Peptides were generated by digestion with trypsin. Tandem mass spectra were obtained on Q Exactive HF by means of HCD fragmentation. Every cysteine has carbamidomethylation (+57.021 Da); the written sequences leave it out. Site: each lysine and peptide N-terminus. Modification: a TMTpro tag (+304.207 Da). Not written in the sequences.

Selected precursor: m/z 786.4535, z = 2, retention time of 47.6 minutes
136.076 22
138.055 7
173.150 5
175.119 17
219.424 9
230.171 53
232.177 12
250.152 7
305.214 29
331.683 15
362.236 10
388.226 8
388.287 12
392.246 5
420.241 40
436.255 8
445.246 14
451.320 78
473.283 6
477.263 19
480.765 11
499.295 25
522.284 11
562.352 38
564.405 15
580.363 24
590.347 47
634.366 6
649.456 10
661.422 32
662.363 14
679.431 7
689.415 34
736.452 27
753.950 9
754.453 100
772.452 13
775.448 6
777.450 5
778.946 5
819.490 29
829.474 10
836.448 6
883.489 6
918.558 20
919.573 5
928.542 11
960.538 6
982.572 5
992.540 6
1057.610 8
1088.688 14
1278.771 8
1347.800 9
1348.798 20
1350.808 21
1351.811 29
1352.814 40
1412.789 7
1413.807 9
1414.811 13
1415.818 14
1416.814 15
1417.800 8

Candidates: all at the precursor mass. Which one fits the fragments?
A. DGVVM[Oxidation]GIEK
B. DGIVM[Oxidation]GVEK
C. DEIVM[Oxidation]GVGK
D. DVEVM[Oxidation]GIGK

Answer: B
Matched b and y ions stand at 5 for A, 11 for B, 3 for C and 2 for D.

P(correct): 0.99
Annotation:
y1	451.320
y2	580.363
y3	679.431
y4	736.452
y5	883.489
b1	420.241
b2	477.263
b3	590.347
b4	689.415
b5	836.448
b7	992.540
y3-H2O	661.422
y5-CH4SO	819.490
y6-CH4SO	918.558
b5-CH4SO	772.452
b6-CH4SO	829.474
b7-CH4SO	928.542
a1	392.246
a3	562.352
prec-CH4SO²⁺	754.453
prec-H2O²⁺	777.450
cleaved tag	305.214